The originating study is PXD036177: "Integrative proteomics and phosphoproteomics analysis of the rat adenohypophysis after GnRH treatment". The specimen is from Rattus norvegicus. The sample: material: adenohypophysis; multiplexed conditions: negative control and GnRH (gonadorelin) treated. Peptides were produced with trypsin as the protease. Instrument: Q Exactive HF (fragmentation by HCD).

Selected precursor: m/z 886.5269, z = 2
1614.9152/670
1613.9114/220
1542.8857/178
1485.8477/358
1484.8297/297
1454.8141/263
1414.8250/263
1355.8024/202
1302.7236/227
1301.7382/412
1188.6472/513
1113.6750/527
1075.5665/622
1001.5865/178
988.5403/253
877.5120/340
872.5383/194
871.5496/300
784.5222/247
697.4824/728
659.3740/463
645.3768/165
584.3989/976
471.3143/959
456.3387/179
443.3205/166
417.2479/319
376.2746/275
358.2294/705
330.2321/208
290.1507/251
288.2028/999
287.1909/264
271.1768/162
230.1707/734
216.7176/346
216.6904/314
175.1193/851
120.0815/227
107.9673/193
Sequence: [TMT6plex]-GALLLSSLELEELR, probability 0.99
Modified residues: a TMT 6/10/11-plex tag on the N-terminus; Molecular formula: C76[13C]4H139N18[15N]O25; Matched intensity: 75%; Stretches of unproven order: L8-E9, L10-E11
Labelled peaks: 175.12 [y1], 230.17 [tag ion], 271.18 [y2-NH3], 287.19 [b1], 288.20 [y2], 330.23 [a2], 358.23 [b2], 417.25 [y3], 443.32 [a3], 471.31 [b3], 584.40 [b4], 659.37 [y5], 697.48 [b5], 784.52 [b6], 871.55 [b7], 877.51 [precursor-H2O++], 988.54 [y8], 1075.57 [y9], 1113.68 [b9], 1188.65 [y10], 1301.74 [y11], 1355.80 [b11], 1414.83 [y12], 1484.83 [b12], 1485.85 [y13]